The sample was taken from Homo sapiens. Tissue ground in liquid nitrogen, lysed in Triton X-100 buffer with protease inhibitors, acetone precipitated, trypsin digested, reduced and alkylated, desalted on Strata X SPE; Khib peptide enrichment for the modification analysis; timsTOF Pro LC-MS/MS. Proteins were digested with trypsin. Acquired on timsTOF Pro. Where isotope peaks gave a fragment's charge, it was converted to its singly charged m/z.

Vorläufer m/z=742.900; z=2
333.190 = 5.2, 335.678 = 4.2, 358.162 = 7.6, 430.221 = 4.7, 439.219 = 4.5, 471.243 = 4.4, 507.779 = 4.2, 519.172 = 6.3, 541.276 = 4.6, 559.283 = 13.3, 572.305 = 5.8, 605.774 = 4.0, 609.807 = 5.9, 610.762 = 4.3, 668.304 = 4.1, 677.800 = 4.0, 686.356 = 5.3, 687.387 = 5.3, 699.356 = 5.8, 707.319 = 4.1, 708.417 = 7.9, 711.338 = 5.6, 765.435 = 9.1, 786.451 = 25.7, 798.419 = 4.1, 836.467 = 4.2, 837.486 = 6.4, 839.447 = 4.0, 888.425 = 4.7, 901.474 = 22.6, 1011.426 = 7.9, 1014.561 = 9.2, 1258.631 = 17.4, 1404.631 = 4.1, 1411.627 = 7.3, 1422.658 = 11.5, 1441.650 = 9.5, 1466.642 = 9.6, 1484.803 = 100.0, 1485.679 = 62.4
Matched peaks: y3+ +GTR 333.190, y5+ +PE 559.283, y6+ +K 687.387, y7+ +V 786.451, y8+ +N[Deamidated] 901.474, y9+ +L 1014.561, y9++ 507.779, y10++ +E 572.305, y11+ +D 1258.631, y12++ +I 686.356, b4+ 471.243, b6+ +LN[Deamidated] 699.356, b7+ +V 798.419, y5-H2O+ 541.276, y6-NH3++ 335.678, p+ 1484.803, int(IDE) 358.162
Best match: IIDELN[Deamidated]VKPEGTR
Estimated probability: 99%
Theoretical neutral mass: 1483.7882 Da; Cleavages seen: 9 of 12; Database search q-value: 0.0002